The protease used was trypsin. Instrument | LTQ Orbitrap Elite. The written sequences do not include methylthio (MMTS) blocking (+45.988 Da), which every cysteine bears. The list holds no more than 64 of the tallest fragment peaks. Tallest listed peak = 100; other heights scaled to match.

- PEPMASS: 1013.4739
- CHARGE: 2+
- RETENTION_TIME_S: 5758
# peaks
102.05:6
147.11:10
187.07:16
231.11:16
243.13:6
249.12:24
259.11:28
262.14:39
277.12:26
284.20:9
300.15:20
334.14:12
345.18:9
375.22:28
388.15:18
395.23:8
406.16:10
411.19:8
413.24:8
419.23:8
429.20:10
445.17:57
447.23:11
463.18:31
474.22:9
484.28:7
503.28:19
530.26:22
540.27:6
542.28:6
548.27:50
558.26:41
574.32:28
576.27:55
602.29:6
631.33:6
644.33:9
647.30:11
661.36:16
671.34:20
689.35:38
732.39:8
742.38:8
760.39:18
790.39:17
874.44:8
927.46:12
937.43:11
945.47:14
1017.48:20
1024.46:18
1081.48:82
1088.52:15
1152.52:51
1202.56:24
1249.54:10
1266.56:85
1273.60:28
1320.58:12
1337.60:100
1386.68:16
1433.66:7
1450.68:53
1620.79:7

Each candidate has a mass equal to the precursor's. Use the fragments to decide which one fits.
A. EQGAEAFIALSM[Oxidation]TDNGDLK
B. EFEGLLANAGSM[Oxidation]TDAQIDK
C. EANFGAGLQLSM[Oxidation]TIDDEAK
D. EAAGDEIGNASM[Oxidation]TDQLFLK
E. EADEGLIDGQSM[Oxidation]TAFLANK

Answer: B

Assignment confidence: near certain
Interpreted peaks: y1 at 147.11 | y2 at 262.14 | y3 at 375.22 | y4 at 503.28 | y5 at 574.32 | y7 at 790.39 | y8 at 937.43 | y9 at 1024.46 | y10 at 1081.48 | y11 at 1152.52 | y12 at 1266.56 | y14 at 1450.68 | y16 at 1620.79 | b2 at 277.12 | b3 at 406.16 | b4 at 463.18 | b5 at 576.27 | b6 at 689.35 | b7 at 760.39 | b8 at 874.44 | b9 at 945.47 | b13 at 1337.60 | y10-CH4SO at 1017.48 | y11-CH4SO at 1088.52 | y12-CH4SO at 1202.56 | y12-NH3 at 1249.54 | y13-CH4SO at 1273.60 | y14-CH4SO at 1386.68 | y14-NH3 at 1433.66 | b2-H2O at 259.11 | b3-H2O at 388.15 | b4-H2O at 445.17 | b5-H2O at 558.26 | b6-H2O at 671.34 | b7-H2O at 742.38 | b9-H2O at 927.46 | b13-NH3 at 1320.58 | a1 at 102.05 | a2 at 249.12 | a5 at 548.27 | a6 at 661.36 | a7 at 732.39 | int EG at 187.07 | int GLL at 284.20 | int EGL at 300.15 | int FEG at 334.14 | int EGLL at 413.24 | int FEGL at 447.23